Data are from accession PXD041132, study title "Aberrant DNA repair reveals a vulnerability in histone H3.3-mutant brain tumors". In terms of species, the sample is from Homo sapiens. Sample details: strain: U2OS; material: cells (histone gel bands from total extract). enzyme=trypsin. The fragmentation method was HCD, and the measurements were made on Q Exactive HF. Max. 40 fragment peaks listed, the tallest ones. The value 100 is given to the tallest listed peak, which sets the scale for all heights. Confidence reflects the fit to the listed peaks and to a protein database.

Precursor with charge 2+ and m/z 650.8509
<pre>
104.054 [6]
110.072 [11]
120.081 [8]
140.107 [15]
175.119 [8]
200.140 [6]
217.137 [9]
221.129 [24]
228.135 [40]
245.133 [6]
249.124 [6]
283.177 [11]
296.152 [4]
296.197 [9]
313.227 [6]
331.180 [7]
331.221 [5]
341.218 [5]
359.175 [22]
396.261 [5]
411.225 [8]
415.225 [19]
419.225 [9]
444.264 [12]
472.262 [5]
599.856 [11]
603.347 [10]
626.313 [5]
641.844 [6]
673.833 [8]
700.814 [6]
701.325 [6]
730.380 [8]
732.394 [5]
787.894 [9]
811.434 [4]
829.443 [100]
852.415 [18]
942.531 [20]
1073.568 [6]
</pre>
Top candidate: GGIMLPEK[Propionyl]SQGK [90%]
Modified residues: propionylation on K8
Formula: C56H97N15O18S
Theoretical neutral mass: 1299.6857 Da
Error: +1.2 ppm
Bonds covered: 6 of 11
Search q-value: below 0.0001
Species: Homo sapiens
Residues whose order the peaks leave open: G1-I3, S9-K12
Peak identities: 104.054 Imm-M, 200.140 a3, 217.137 int(IM-CO), 228.135 b3, 245.133 int(IM), 331.180 a4, 359.175 b4, 411.225 int(PEK[Propionyl]), 415.225 y7(2+), 419.225 y4, 444.264 a5, 472.262 b5, 603.347 y5, 626.313 int(PEK[Propionyl]SQ), 641.844 p-H2O(2+), 732.394 y6, 811.434 y7-H2O, 829.443 y7, 942.531 y8, 1073.568 y9